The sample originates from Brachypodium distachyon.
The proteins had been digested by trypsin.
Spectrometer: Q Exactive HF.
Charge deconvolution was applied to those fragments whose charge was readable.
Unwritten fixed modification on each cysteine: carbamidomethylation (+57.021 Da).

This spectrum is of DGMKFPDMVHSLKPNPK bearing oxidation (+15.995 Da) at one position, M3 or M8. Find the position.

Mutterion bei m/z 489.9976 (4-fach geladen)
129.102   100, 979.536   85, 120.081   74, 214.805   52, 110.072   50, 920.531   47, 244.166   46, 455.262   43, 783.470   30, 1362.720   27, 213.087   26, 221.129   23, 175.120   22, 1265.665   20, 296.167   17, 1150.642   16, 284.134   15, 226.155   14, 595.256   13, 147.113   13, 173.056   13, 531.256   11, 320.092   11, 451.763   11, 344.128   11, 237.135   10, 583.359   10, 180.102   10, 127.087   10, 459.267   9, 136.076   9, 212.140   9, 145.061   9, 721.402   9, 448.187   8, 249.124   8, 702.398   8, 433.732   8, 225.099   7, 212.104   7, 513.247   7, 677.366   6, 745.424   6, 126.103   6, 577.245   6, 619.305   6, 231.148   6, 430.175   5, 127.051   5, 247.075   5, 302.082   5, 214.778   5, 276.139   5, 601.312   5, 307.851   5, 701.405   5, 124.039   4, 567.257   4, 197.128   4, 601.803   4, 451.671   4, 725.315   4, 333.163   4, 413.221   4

Site = M3; peptide = DGM(+15.99)KFPDMVHSLKPNPK. y10 at 1150.642, y11 at 1265.665 and y12 at 1362.720: consistent with M3, not with M8.

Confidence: 0.99
Annotation:
147.11 → y1
244.17 → y2
455.26 → y4
583.36 → y5
783.47 → y7
920.53 → y8
1150.64 → y10
1265.67 → y11
1362.72 → y12
173.06 → b2
320.09 → b3
448.19 → b4
595.26 → b5
129.10 → y1-18
226.16 → y2-18
451.76 → y8-18^2
302.08 → b3-18
430.18 → b4-18
531.26 → b5-64
577.25 → b5-18
145.06 → a2
567.26 → a5
212.10 → int PN
213.09 → int PD
225.10 → int HS
237.14 → int VH
247.08 → int DM
276.14 → int M(+15.99)K
333.16 → int GM(+15.99)K
344.13 → int PDM
110.07 → imm H
120.08 → imm F